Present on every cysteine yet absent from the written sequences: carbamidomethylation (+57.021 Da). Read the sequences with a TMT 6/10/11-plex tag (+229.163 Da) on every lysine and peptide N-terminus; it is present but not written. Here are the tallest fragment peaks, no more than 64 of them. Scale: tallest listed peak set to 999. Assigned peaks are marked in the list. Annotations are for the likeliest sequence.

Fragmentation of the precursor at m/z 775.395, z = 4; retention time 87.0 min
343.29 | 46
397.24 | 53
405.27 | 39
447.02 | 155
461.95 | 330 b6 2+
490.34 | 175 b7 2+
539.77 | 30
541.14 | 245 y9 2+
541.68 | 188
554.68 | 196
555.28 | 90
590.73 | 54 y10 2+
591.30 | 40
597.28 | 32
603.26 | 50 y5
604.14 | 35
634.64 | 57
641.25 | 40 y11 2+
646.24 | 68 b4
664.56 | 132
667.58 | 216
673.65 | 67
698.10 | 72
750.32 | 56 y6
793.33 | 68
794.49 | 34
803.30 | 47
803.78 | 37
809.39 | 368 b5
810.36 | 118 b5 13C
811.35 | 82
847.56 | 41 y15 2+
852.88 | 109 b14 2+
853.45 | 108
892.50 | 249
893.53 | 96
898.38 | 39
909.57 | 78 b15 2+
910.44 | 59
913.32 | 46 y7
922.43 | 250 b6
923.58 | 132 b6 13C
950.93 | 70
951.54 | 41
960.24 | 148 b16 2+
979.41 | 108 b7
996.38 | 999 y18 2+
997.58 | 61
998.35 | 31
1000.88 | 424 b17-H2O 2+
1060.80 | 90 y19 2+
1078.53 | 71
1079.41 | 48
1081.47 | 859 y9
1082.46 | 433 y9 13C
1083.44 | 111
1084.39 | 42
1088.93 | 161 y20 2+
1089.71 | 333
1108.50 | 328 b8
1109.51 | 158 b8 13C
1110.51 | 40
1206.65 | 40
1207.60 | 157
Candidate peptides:
1. TAEDYLGEPVTEAVITVPAYFNDAQR (almost certain)
Mods: only the fixed ones | Share of listed intensity explained: 64% | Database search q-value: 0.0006 | From protein: Chaperone protein DnaK (dnaK, P0A6Z0) | Position in protein: 126-151 | Neutral mass: 3097.551 Da | Residues the ladder does not order: T1-D4, P9-T11, E12-V14, P18-A19, N22-R26

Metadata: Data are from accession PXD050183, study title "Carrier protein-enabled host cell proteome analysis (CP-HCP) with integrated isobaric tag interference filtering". The sample comes from Escherichia coli. DH5-alpha E. coli grown in LB, lysed, trypsin-digested, TMT-labelled and multiplexed with varying carrier proteome and BSA; analysed on Orbitrap Fusion by data-dependent MS2 or SPS-MS3 with real-time search. Experimental condition: strain: DH5-alpha; material: cell lysate digest; medium: LB broth. Protease: trypsin. Measured on Orbitrap Fusion (CID). Expect fragment mass errors of up to 0.5 m/z.